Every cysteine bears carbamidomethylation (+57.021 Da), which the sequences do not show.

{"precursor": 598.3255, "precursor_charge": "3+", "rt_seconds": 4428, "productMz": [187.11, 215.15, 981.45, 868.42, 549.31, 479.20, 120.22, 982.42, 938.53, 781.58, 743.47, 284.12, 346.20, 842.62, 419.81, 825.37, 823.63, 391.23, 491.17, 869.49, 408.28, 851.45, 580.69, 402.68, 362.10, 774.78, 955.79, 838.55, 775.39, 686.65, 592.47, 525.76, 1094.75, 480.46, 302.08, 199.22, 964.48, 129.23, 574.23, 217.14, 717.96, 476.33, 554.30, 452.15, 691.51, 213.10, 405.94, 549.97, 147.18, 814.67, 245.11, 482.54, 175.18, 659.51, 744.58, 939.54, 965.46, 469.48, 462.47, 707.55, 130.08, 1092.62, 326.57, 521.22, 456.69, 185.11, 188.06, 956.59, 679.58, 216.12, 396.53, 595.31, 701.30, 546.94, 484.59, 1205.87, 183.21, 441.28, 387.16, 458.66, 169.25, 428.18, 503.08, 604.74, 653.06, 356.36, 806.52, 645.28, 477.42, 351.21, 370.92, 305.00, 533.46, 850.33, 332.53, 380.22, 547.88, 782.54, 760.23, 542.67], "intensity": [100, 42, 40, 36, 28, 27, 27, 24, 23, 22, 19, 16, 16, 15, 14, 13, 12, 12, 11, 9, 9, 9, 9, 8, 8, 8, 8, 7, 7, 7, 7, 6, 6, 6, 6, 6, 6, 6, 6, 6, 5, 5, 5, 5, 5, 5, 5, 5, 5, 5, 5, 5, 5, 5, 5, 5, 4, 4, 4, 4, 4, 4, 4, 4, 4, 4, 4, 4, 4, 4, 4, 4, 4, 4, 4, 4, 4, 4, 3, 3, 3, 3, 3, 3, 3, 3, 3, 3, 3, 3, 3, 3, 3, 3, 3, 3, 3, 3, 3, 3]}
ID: FPDVELHLVGPLQSNK
ID confidence: 99%
Molecular formula: C82H129N21O24
Calculated mass: 1791.9519 Da
Share of listed intensity explained: 23%
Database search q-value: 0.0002
Observed mass: 1791.955 Da
Residues whose order the peaks leave open: D3-E5, G10-N15
Labelled peaks:
y1: 147.18
y7: 743.47
y8: 842.62
y10: 1092.62
y10(2+): 546.94
y11(3+): 402.68
y15(2+): 823.63
y15(3+): 549.31
b2: 245.11
b6: 701.30
b7: 838.55
b7(2+): 419.81
y8-NH3: 825.37
y9-NH3: 938.53
a2: 217.14
immonium F: 120.22
y7 13C: 744.58
y9-NH3 13C: 939.54

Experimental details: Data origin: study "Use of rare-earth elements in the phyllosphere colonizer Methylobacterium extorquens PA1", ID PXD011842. Source species: Methylorubrum extorquens PA1. For digestion, trypsin was used. Spectra were recorded on Orbitrap Fusion using HCD fragmentation. Fragments were measured at unit resolution, so match them within 0.5 m/z.